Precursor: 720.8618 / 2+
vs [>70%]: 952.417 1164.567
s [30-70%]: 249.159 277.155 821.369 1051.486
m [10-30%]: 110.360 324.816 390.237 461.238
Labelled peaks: 821.369 y8; 952.417 y9 +M; 1051.486 y10 +V; 1164.567 y11 +L; 277.155 b2 +YI; 390.237 b3 +L; 249.159 a2
Best hit: YILVMDQGTTGSR
ID confidence: good
Elemental formula: C61H101N17O21S | Calculated monoisotopic mass: 1439.7079 Da | Bond coverage: 4 of 12 | Neutral mass: 1439.709 Da | Stretches of unproven order: Y1-I2, D6-R13

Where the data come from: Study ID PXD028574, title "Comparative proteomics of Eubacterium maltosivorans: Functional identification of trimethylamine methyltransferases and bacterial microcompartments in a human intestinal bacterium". The sample was sourced from Eubacterium maltosivorans. Eubacterium maltosivorans, a human gut bacterium, was grown on different quaternary amines (carnitine, choline, betaine) and a further condition to identify proteins such as trimethylamine methyltransferases and bacterial microcompartment proteins involved in their degradation. Each condition was done in two biological replicates and analysed by shotgun proteomics. Sample conditions: material: cells; medium: basal medium with 2.5 g/L peptone and 2.5 g/L yeast extract; treatment: betaine; dose: 20 mM; time: late exponential phase. The protein sample was treated with trypsin for digestion. Acquisition: HCD on Orbitrap Exploris 480.